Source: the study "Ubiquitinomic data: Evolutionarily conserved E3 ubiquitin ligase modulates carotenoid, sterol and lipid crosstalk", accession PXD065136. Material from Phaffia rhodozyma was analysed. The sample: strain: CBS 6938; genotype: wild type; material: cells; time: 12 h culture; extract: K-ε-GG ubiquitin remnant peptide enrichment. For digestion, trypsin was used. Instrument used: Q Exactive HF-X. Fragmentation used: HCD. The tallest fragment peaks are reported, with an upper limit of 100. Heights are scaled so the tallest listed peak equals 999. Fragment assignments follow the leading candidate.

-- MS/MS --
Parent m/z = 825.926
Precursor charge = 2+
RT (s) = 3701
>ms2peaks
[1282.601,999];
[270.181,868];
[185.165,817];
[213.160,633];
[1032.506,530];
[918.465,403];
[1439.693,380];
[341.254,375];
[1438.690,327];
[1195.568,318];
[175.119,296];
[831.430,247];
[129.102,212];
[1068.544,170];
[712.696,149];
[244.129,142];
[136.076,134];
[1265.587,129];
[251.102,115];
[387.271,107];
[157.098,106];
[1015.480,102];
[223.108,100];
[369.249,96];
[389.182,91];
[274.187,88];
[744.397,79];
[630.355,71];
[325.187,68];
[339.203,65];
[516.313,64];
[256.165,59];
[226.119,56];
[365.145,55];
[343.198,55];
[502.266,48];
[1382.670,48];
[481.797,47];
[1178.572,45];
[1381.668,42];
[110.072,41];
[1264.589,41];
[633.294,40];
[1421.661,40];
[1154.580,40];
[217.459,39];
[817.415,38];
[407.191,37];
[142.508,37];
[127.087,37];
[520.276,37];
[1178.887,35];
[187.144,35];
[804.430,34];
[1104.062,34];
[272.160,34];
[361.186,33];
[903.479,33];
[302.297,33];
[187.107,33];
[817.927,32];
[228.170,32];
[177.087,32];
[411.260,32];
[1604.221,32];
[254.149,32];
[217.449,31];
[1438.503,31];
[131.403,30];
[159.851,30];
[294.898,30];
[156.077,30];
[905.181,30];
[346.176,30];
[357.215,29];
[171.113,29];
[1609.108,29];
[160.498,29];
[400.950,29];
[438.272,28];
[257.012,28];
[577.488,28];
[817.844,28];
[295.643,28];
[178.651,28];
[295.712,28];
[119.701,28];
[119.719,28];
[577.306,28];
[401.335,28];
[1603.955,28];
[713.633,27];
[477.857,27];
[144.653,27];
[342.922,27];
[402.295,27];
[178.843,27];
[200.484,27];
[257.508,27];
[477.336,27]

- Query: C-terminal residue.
  It is arginine (R).

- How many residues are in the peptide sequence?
  Residues: 15.

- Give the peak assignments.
  y1	175.119
y2	274.187
y3	387.271
y4	516.313
y5	630.355
y6	744.397
y7	831.430
y8	918.465
y9	1032.506
y10	1195.568
y11	1282.601
y12	1381.668
y13	1438.690
b2	213.160
b3	270.181
b4	369.249
b12	1264.589
y9-NH3	1015.480
y11-NH3 2+	633.294
y13-NH3	1421.661
b5-H2O	438.272
a2	185.165
a4	341.254
p-NH3 2+	817.415
int(VG-CO)	129.102
int(VG)	157.098
int(VS)	187.107
int(SY-CO)	223.108
int(GVS-H2O)	226.119
int(GVS)	244.129
int(SY)	251.102
int(VGV)	256.165
int(VGVS)	343.198
int(SYN)	365.145
int(GVSY)	407.191
immonium Y	136.076
y12 isotope	1382.670
y13 isotope	1439.693

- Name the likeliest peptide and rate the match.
  IVGVSYNSSNNELVR
Conf.: secure, 99%
Other possibilities: none in contention

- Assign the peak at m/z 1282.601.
  At m/z 1282.601 the ion is y11, which denotes the last 11 residues (SYNSSNNELVR), charge 1+.

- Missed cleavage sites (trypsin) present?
  Missed cleavages: none.

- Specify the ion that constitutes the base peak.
  The peak at m/z 1282.601 is the ion y11, which here means the last 11 residues (SYNSSNNELVR), charge 1+.